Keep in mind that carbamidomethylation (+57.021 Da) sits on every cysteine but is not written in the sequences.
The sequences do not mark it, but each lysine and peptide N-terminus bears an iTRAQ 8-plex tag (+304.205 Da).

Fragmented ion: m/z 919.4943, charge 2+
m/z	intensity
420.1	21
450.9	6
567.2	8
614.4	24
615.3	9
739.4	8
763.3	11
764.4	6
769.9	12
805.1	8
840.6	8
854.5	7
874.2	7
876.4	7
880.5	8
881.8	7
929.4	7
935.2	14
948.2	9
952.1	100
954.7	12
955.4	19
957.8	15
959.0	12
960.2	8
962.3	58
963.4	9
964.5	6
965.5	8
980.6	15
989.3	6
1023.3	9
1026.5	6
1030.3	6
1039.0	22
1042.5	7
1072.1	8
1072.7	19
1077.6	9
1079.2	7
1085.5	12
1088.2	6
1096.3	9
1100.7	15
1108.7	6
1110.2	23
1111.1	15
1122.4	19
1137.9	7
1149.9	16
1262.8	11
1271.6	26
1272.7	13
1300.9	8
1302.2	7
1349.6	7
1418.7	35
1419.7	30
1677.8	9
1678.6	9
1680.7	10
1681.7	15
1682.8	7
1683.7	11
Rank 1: DFPVISSVLSPCGR
ID confidence: 99%
Mods: only the fixed ones
Molecular formula: C74[13C]7H132N21[15N]O24S
Calculated monoisotopic mass: 1836.9711 Da
Error: +1.6 ppm
Matched intensity: 26%
Backbone bonds with an ion: 6 of 13
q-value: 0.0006
Protein: Eukaryotic translation initiation factor 2A (YGR054W, P53235)
Neutral mass: 1836.974 Da
Order taken from the database: P3-V4, S6-L9, P11-R14
Peaks accounted for:
mz,ion
962.3,y9+
1271.6,y12+
1418.7,y13+
420.1,b1+
567.2,b2+
763.3,b4+
876.4,b5+
1262.8,b9+
1349.6,b10+
764.4,b4+ isotope
1272.7,y12+ isotope
1419.7,y13+ isotope

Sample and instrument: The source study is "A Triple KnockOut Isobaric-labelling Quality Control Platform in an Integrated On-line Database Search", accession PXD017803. Sample: Saccharomyces cerevisiae. Protease for the digest: trypsin. MS2 fragmentation method: CID. Fragments were measured at unit resolution, so match them within 0.5 m/z.